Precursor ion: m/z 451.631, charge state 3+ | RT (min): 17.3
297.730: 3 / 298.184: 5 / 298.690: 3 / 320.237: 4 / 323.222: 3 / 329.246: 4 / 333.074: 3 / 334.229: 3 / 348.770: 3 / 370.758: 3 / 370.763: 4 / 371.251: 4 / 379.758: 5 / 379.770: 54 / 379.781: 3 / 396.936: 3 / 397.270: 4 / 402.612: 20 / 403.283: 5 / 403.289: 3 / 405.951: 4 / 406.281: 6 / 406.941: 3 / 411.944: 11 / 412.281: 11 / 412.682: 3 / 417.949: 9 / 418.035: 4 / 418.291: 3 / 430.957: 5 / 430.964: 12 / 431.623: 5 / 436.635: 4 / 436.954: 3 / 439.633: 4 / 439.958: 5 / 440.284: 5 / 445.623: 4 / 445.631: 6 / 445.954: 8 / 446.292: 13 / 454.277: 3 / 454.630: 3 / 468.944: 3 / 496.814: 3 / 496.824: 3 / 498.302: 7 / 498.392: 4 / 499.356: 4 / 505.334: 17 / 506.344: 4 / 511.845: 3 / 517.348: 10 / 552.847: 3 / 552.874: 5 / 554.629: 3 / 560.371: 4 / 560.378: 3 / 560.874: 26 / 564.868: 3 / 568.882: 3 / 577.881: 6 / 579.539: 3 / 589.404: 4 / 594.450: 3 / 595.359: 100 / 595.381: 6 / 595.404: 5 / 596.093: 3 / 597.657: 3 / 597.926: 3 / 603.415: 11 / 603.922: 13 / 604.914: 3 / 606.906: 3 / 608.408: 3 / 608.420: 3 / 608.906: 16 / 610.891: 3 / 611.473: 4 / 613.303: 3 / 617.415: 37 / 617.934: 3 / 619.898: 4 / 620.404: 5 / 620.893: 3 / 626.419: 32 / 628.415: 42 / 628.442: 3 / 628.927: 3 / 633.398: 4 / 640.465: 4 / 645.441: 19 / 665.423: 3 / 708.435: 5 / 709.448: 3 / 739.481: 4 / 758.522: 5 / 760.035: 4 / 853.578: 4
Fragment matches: 298.184 -> b5 2+, 323.222 -> y5 2+, 370.763 -> y6-H2O 2+, 371.251 -> y6-NH3 2+, 379.770 -> y6 2+, 445.623 -> parent-H2O 3+, 445.954 -> parent-NH3 3+, 496.824 -> b8 2+, 498.302 -> LRLD internal, 517.348 -> y4, 560.874 -> b9 2+, 595.359 -> b5, 608.408 -> b10-H2O 2+, 608.906 -> b10-NH3 2+, 617.415 -> b10 2+, 619.898 -> y10-NH3 2+, 620.404 -> y10-NH3 2+ iso1, 628.415 -> y10 2+, 645.441 -> y5, 708.435 -> b6, 758.522 -> y6
ID: PLRLDIKRKLT (confidence 0.99)
PTMs: none | Chemical formula: C61H113N19O15 | Monoisotopic mass: 1351.8664 Da | Matched intensity: 47% | Cleavages seen: 7 of 10 | Protein match: Coatomer subunit beta' (Copb2, O55029) | Position in protein: 2-12 | Species: Mus musculus | Residues whose order the peaks leave open: L2-D5

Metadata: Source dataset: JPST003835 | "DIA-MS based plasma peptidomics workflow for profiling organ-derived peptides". Taxonomy: Mus musculus. The sample: material: liver; extract: endogenous peptide extract. The workflow contained no protease digestion step. Instrument for these spectra: timsTOF HT.